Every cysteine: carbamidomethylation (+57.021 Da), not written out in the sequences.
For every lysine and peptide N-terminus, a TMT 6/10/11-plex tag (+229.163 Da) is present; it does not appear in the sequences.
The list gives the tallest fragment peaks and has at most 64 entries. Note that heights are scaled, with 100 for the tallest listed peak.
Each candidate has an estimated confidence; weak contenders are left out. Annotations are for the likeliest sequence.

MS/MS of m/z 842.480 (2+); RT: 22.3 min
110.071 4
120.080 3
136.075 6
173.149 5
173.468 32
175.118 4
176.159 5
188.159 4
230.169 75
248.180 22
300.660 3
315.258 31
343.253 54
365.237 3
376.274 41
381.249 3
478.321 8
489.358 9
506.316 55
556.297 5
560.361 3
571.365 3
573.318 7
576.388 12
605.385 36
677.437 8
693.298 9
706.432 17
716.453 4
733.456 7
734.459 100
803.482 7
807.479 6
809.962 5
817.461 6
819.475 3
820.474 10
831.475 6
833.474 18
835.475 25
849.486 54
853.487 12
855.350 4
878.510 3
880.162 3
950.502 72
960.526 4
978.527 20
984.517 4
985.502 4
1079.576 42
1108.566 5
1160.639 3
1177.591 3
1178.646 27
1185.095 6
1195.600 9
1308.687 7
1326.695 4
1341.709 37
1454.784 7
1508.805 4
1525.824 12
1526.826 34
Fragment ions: 136.075 = Y immonium, 230.169 = intact tag, 315.258 = a1, 343.253 = b1, 376.274 = y1, 478.321 = a2, 489.358 = y2, 506.316 = b2, 576.388 = y3, 605.385 = b3, 677.437 = y4, 706.432 = b4, 716.453 = y5-H2O, 734.459 = y5, 807.479 = a5, 817.461 = b5-H2O, 831.475 = y6-H2O, 833.474 = parent-H2O^2+, 835.475 = b5, 849.486 = y6, 950.502 = b6, 960.526 = y7-H2O, 978.527 = y7, 1079.576 = y8, 1108.566 = b8, 1160.639 = y9-H2O, 1177.591 = b9-H2O, 1178.646 = y9, 1195.600 = b9, 1308.687 = b10, 1341.709 = y10
Candidate: IYVTEN[Deamidated]GTSLK (99%)
Modified residues: deamidation on N6; Chemical formula: C70[13C]8H128N14[15N]2O24; Calculated mass: 1682.9496 Da; Cleavages seen: 10 of 10; Precursor neutral mass: 1682.945 Da; Residues the ladder does not order: none

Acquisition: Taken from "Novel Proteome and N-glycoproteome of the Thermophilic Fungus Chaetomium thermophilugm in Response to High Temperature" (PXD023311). Species of origin: Thermochaetoides thermophila. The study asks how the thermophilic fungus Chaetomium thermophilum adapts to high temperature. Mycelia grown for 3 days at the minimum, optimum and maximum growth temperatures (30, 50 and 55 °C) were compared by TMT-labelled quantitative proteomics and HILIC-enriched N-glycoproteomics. Recorded for this sample: strain: CGMCC 3.17990; material: mycelium; medium: CCM medium; time: 3 days growth; temperature: 30, 50 and 55 °C mixed in one TMT set; fraction: 18. Digested with trypsin. The measurements used Q Exactive Plus as the mass spectrometer and HCD for fragmentation.